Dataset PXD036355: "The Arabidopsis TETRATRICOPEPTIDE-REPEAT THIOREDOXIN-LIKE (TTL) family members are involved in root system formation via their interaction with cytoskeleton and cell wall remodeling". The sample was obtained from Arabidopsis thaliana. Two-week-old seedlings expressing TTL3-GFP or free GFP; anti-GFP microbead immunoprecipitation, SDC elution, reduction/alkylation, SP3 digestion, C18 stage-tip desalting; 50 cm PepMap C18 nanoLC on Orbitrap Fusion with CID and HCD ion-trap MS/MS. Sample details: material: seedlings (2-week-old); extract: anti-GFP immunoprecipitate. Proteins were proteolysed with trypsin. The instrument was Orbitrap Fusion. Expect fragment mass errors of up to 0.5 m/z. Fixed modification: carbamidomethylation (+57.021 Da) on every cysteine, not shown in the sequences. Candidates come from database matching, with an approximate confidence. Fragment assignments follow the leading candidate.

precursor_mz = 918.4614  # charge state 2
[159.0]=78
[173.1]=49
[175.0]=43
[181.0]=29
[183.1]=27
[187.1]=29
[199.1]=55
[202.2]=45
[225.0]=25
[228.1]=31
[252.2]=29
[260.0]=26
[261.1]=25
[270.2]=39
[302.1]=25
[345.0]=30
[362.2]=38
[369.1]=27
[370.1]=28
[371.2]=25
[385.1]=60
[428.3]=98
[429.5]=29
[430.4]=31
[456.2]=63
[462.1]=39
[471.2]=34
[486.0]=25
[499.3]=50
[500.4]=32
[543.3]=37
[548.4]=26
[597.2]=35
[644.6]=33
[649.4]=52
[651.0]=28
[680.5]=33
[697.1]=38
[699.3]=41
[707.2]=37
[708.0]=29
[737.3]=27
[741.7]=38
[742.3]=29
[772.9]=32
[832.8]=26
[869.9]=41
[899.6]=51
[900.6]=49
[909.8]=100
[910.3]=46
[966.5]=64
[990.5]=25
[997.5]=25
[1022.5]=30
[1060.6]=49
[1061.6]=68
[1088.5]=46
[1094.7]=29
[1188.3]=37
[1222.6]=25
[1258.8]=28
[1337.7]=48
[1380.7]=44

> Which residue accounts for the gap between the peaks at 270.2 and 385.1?
The match is aspartate (D): gap 114.9, residue mass 115.0.

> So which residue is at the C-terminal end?
Lysine, K.

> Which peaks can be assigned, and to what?
362.2	y3
548.4	y5
649.4	y6
966.5	y9
1094.7	y10
1222.6	y11
1380.7	y13
869.9	y17^2+
199.1	b2
270.2	b3
385.1	b4
456.2	b5
543.3	b6
742.3	b8
1088.5	b11
181.0	b2-18
252.2	b3-18
909.8	precursor-18^2+

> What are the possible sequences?
PTADASAQQAFVTSVTNK
Chance of being right: 0.99

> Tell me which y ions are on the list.
y3, y5, y6, y9, y10, y11, y13 and y17.

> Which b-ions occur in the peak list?
b2, b3, b4, b5, b6, b8 and b11.